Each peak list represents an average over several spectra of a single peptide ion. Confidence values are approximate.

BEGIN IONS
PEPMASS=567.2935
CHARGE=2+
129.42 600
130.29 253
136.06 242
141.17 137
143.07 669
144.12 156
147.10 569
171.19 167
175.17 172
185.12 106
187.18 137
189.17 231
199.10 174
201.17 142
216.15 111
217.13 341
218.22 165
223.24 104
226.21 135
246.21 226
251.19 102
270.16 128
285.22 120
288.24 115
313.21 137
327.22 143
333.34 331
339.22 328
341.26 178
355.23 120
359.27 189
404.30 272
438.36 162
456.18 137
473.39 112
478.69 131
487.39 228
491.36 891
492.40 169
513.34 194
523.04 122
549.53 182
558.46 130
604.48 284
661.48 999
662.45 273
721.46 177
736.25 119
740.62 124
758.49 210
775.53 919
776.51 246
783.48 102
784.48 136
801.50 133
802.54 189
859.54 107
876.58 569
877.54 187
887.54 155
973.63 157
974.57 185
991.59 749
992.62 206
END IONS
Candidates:
1. AADTNGLSASVK [very strong, 99%]
Modifications: none; Elemental formula: C46H80N14O19; Monoisotopic mass: 1132.5724 Da; Explained intensity: 60%
Ions assigned:
| m/z | ion |
|---|---|
| 661.48 | y7 |
| 775.53 | y8 |
| 491.36 | y5 |
| 991.59 | y10 |
| 143.07 | b2 |
| 147.10 | y1 |
| 876.58 | y9 |
| 333.34 | y3 |
| 604.48 | y6 |
| 662.45 | y7 M+1 |
| 404.30 | y4 |
| 776.51 | y8 M+1 |
| 246.21 | y2 |
| 758.49 | y8-NH3 |
| 992.62 | y10 M+1 |
| 513.34 | b6-NH3 |
| 359.27 | b4 |
| 877.54 | y9 M+1 |
| 974.57 | y10-NH3 |
| 341.26 | b4-H2O |
| 492.40 | y5 M+1 |
| 456.18 | b5-NH3 |
| 784.48 | b9-NH3 |
| 801.50 | b9 |
| 558.46 | precursor-H2O^2+ |
| 473.39 | y5-H2O or b5 |
| 859.54 | y9-NH3 |
| 783.48 | b9-H2O |

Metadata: Sample organism: Zea mays. The technique used to fragment the peptides was HCD. Fragments were measured at unit resolution, so match them within 0.5 m/z.